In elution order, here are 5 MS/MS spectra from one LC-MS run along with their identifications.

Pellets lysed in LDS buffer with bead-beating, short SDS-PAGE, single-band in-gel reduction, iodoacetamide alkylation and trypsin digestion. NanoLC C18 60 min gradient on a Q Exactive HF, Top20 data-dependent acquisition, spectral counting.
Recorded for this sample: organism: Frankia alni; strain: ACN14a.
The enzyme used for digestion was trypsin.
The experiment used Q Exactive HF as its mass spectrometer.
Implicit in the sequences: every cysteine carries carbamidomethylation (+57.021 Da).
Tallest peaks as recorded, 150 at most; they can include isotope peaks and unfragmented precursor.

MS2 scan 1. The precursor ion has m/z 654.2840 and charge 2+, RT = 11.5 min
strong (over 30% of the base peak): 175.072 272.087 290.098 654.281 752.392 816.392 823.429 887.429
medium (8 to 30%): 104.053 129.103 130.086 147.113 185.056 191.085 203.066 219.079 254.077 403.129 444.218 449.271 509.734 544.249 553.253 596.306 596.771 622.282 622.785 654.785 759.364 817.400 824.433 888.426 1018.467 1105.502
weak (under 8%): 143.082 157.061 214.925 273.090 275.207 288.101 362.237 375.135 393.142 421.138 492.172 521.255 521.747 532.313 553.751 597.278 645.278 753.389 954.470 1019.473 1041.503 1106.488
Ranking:
#1 DSSMAGYM[+15.9949]SSKK [99%]
Ion assignments: y1 147.113 | y2 275.207 | y3 362.237 | y4 449.271 | y5 596.306 | y6 759.364 | y7 816.392 | y8 887.429 | y8++ 444.218 | y9 1018.467 | y9++ 509.734 | y10 1105.502 | y10++ 553.253 | y11++ 596.771 | b2 203.066 | b3 290.098 | b4 421.138 | b5 492.172 | y1-H2O 129.103 | y1-NH3 130.086 | y7-CH4SO 752.392 | y8-CH4SO 823.429 | y9-CH4SO 954.470 | y10-CH4SO 1041.503 | y10-CH4SO++ 521.255 | y10-H2O++ 544.249 | b2-H2O 185.056 | b3-H2O 272.087 | b4-H2O 403.129 | a2 175.072 | a4 393.142 | prec-CH4SO++ 622.282 | prec-H2O++ 645.278 | prec++ 654.281 | internal SM-CO 191.085 | internal SM 219.079 | immonium M 104.053 | b3-H2O isotope 273.090 | y10++ isotope 553.751 | y11++ isotope 597.278 | prec-CH4SO++ isotope 622.785 | prec++ isotope 654.785 | y7-CH4SO isotope 753.389 | y7 isotope 817.400 | y8-CH4SO isotope 824.433 | y8 isotope 888.426 | y9 isotope 1019.473

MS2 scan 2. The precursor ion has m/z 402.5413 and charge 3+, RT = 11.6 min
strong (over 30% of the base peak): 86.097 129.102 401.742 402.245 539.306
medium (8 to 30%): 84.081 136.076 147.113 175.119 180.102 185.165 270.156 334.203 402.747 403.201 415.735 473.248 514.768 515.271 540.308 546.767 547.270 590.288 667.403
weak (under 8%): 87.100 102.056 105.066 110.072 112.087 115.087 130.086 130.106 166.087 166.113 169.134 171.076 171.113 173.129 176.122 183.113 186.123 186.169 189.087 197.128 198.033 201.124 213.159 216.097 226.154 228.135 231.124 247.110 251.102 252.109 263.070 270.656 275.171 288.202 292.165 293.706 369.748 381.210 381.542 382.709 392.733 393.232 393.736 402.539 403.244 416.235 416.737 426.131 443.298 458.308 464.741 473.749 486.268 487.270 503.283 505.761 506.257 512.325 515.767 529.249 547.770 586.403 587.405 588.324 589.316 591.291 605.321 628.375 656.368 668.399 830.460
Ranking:
#1 IM[+15.9949]DYKHNIR [99%]
Ion assignments: y1 175.119 | y2 288.202 | y4 539.306 | y4++ 270.156 | y5 667.403 | y5++ 334.203 | y6 830.460 | y6++ 415.735 | y7++ 473.248 | y8++ 546.767 | y7-NH3++ 464.741 | y8-CH4SO++ 514.768 | b2-CH4SO 197.128 | prec-CH4SO+++ 381.210 | prec+++ 402.539 | internal NI 228.135 | internal HN 252.109 | internal M[+15.9949]D 263.070 | internal YK 292.165 | internal M[+15.9949]DY 426.131 | immonium K-NH3 84.081 | immonium L/I 86.097 | immonium H 110.072 | immonium R-NH3 112.087 | immonium Y 136.076 | immonium L/I isotope 87.100 | y1 isotope 176.122 | y4++ isotope 270.656 | prec-CH4SO+++ isotope 381.542 | y6++ isotope 416.235 | y6++ 2nd isotope 416.737 | y7++ isotope 473.749 | y8-CH4SO++ isotope 515.271 | y4 isotope 540.308 | y8++ isotope 547.270 | y8++ 2nd isotope 547.770

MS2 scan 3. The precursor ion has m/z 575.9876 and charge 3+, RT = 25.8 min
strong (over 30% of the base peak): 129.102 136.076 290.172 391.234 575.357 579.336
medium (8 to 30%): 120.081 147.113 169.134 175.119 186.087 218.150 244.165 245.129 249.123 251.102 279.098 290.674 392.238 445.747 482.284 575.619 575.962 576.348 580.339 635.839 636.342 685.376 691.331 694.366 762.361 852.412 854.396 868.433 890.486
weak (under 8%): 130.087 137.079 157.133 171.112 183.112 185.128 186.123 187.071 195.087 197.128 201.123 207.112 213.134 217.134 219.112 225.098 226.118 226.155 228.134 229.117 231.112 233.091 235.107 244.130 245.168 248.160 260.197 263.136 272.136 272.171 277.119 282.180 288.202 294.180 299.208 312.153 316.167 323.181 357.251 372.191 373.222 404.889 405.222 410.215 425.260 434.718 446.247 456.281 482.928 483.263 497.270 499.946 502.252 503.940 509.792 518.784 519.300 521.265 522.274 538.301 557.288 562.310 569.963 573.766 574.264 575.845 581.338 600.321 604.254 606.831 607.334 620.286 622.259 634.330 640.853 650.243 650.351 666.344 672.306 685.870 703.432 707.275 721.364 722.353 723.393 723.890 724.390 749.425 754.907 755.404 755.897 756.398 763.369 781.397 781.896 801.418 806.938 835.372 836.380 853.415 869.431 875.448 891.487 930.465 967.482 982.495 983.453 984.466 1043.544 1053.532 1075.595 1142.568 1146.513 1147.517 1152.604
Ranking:
#1 IDKVAGVLETNRPDAK [90%]
Ion assignments: y1 147.113 | y2 218.150 | y7 801.418 | y8 930.465 | y9 1043.544 | y11++ 600.321 | y12++ 635.839 | y13++ 685.376 | y14++ 749.425 | y14+++ 499.946 | y15++ 806.938 | b2 229.117 | b4 456.281 | b14++ 754.907 | y1-H2O 129.102 | y1-NH3 130.087 | b11-NH3++ 562.310 | a2 201.123 | y12++ isotope 636.342

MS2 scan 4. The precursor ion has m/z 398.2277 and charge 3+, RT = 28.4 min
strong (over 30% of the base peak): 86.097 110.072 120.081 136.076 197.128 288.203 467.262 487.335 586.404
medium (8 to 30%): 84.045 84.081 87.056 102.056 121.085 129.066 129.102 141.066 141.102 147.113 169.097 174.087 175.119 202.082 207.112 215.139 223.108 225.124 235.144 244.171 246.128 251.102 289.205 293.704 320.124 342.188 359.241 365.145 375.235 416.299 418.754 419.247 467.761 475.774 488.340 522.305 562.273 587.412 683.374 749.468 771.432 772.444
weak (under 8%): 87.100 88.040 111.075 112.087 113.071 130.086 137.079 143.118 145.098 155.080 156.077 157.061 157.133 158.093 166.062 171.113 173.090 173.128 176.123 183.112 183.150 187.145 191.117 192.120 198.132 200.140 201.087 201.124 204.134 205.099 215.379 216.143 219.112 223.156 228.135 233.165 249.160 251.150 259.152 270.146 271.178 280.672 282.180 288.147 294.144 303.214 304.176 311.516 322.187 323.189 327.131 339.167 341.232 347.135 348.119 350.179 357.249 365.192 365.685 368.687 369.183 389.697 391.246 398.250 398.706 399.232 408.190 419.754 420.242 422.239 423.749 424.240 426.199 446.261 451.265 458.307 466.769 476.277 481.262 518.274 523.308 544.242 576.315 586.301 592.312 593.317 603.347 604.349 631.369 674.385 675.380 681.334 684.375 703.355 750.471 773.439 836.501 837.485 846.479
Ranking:
#1 ELNSYVALRK [99%]
Ion assignments: y1 147.113 | y2 303.214 | y3 416.299 | y4 487.335 | y4++ 244.171 | y5 586.404 | y5++ 293.704 | y6 749.468 | y6++ 375.235 | y7 836.501 | y7++ 418.754 | y8++ 475.774 | y1-H2O 129.102 | y1-NH3 130.086 | y3-NH3++ 200.140 | y8-H2O++ 466.769 | y8-NH3++ 467.262 | b2-H2O 225.124 | b3-H2O 339.167 | b4-H2O 426.199 | a1 102.056 | a2 215.139 | internal ALR 341.232 | internal NSY-H2O 347.135 | internal NSY 365.145 | immonium E-H2O 84.045 | immonium K-NH3 84.081 | immonium L/I 86.097 | immonium N 87.056 | immonium R-NH3 112.087 | immonium Y 136.076 | immonium L/I isotope 87.100 | immonium Y isotope 137.079 | a2 isotope 216.143 | y8-NH3++ isotope 467.761 | y8++ isotope 476.277 | y4 isotope 488.340 | y5 isotope 587.412 | y6 isotope 750.471

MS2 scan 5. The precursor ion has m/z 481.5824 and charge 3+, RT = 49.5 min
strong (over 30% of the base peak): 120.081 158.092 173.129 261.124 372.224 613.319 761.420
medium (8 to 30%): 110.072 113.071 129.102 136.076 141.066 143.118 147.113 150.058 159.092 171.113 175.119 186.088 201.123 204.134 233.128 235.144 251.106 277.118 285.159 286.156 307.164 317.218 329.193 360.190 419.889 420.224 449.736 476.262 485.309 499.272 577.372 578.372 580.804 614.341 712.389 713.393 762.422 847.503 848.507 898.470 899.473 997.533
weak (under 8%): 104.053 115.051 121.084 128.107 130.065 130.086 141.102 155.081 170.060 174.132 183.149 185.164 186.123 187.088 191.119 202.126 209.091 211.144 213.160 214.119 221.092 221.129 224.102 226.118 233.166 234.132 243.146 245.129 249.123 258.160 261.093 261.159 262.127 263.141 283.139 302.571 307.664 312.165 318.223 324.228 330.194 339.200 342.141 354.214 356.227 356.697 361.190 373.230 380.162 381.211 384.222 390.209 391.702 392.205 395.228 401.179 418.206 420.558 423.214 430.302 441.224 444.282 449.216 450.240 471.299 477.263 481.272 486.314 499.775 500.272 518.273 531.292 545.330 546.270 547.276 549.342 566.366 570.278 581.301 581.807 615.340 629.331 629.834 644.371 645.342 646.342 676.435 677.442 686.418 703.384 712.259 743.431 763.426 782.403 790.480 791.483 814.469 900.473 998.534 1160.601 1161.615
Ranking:
#1 NAPYVWVHFPGR [99%]
Ion assignments: y1 175.119 | y3 329.193 | y4 476.262 | y5 613.319 | y5++ 307.164 | y6 712.389 | y6++ 356.697 | y7 898.470 | y7++ 449.736 | y8 997.533 | y8++ 499.272 | y9 1160.601 | y9++ 580.804 | y10++ 629.331 | y10+++ 419.889 | b2 186.088 | b3 283.139 | y3-NH3 312.165 | y7-NH3++ 441.224 | a2 158.092 | internal PYV 360.190 | internal WVH 423.214 | internal YVW 449.216 | internal PYVW 546.270 | internal PYVWV 645.342 | internal PYVWVH 782.403 | immonium H 110.072 | immonium F 120.081 | immonium Y 136.076 | immonium W 159.092 | immonium F isotope 121.084 | y5++ isotope 307.664 | y3 isotope 330.194 | internal PYV isotope 361.190 | y10+++ isotope 420.224 | y10+++ 2nd isotope 420.558 | y7++ isotope 450.240 | y4 isotope 477.263 | y8++ isotope 499.775 | y8++ 2nd isotope 500.272 | internal PYVW isotope 547.276 | y9++ isotope 581.301 | y9++ 2nd isotope 581.807 | y10++ isotope 629.834 | internal PYVWV isotope 646.342 | y6 isotope 713.393 | y7 isotope 899.473 | y7 2nd isotope 900.473 | y8 isotope 998.534